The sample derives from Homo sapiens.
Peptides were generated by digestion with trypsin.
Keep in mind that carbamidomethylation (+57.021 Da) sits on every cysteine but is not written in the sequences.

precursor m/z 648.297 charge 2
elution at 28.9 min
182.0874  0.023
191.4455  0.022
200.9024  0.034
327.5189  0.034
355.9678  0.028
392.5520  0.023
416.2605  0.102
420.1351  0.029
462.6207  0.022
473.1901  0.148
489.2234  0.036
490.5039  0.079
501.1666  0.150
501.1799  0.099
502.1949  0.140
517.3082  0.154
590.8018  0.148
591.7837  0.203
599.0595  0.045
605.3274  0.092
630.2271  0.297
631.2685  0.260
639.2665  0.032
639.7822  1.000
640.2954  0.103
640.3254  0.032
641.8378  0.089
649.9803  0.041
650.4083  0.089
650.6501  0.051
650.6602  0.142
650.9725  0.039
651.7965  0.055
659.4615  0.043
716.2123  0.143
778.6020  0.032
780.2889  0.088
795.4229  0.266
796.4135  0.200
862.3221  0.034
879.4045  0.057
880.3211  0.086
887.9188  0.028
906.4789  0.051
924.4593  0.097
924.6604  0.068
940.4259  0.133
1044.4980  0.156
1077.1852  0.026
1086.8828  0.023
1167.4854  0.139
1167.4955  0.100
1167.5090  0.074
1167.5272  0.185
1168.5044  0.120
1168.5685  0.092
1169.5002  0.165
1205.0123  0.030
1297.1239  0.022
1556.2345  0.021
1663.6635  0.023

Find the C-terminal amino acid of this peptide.
The residue is arginine (R).

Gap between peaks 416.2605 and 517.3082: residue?
The match is threonine (T): gap 101.0477, residue mass 101.0477.

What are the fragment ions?
y3 +IQR (416.2605); y4 +T (517.3082); y6 +FM (795.4229); y7 +E (924.4593); y8 +Y[Phospho] (1167.4955); b3 +KY[Phospho]E (501.1799); b6 +FMT (880.3211); b4-H2O (630.2271); b6-H2O (862.3221); prec-NH3 2+ (639.7822); y8 13C (1168.5044); y8 13C2 (1169.5002)

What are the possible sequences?
KY[Phospho]EFMTIQR
ID confidence: 99%